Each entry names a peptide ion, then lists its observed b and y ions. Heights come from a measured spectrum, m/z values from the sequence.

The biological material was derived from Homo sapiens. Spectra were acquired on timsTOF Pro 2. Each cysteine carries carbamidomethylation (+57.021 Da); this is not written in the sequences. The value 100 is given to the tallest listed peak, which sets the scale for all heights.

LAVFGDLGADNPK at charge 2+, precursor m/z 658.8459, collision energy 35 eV
    244.166 -> 26 [y2]
    284.197 -> 28 [b3]
    358.208 -> 40 [y3]
    431.265 -> 17 [b4]
    473.235 -> 13 [y4]
    488.287 -> 26 [b5]
    544.273 -> 21 [y5]
    601.294 -> 71 [y6]
    603.314 -> 7 [b6]
    714.378 -> 100 [y7]
    716.398 -> 8 [b7]
    829.405 -> 35 [y8]
    886.427 -> 56 [y9]
    959.483 -> 12 [b10]
    1033.495 -> 66 [y10]
    1132.563 -> 44 [y11]
    1203.600 -> 15 [y12]

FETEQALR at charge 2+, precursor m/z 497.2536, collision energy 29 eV
    277.118 -> 9 [b2]
    288.203 -> 6 [y2]
    359.240 -> 16 [y3]
    378.166 -> 3 [b3]
    487.299 -> 29 [y4]
    507.209 -> 4 [b4]
    616.341 -> 23 [y5]
    706.304 -> 4 [b6]
    717.389 -> 100 [y6]
    846.432 -> 36 [y7]

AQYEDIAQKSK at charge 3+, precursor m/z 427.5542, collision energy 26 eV
    234.145 -> 31 [y2]
    362.240 -> 55 [y3]
    490.298 -> 45 [y4]
    524.259 -> 75 [b9²⁺]
    541.280 -> 45 [y9²⁺]
    561.336 -> 100 [y5]
    607.236 -> 43 [b5]
    674.420 -> 69 [y6]
    789.446 -> 99 [y7]
    918.489 -> 79 [y8]
    1081.552 -> 61 [y9]

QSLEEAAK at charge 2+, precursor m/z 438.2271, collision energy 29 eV
    218.150 -> 29 [y2]
    289.187 -> 39 [y3]
    329.182 -> 23 [b3]
    418.230 -> 44 [y4]
    547.272 -> 95 [y5]
    660.356 -> 44 [y6]
    729.341 -> 5 [b7]
    747.388 -> 100 [y7]

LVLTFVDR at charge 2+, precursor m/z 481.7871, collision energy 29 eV
    213.160 -> 24 [b2]
    290.146 -> 39 [y2]
    326.244 -> 18 [b3]
    389.214 -> 13 [y3]
    536.283 -> 12 [y4]
    637.330 -> 33 [y5]
    673.428 -> 12 [b6]
    750.414 -> 100 [y6]
    849.483 -> 6 [y7]

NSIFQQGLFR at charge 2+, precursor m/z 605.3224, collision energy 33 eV
    202.082 -> 22 [b2]
    315.166 -> 26 [b3]
    322.187 -> 10 [y2]
    435.271 -> 17 [y3]
    492.293 -> 17 [y4]
    590.293 -> 41 [b5]
    620.352 -> 36 [y5]
    718.352 -> 29 [b6]
    748.410 -> 41 [y6]
    775.373 -> 12 [b7]
    895.478 -> 100 [y7]
    1008.562 -> 30 [y8]
    1095.595 -> 22 [y9]

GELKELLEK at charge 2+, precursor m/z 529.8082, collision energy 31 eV
    276.155 -> 48 [y2]
    300.155 -> 39 [b3]
    389.239 -> 39 [y3]
    428.250 -> 38 [b4]
    502.324 -> 29 [y4]
    557.293 -> 35 [b5]
    631.366 -> 96 [y5]
    670.377 -> 42 [b6]
    759.461 -> 100 [y6]
    783.461 -> 56 [b7]
    872.545 -> 38 [y7]
    912.504 -> 24 [b8]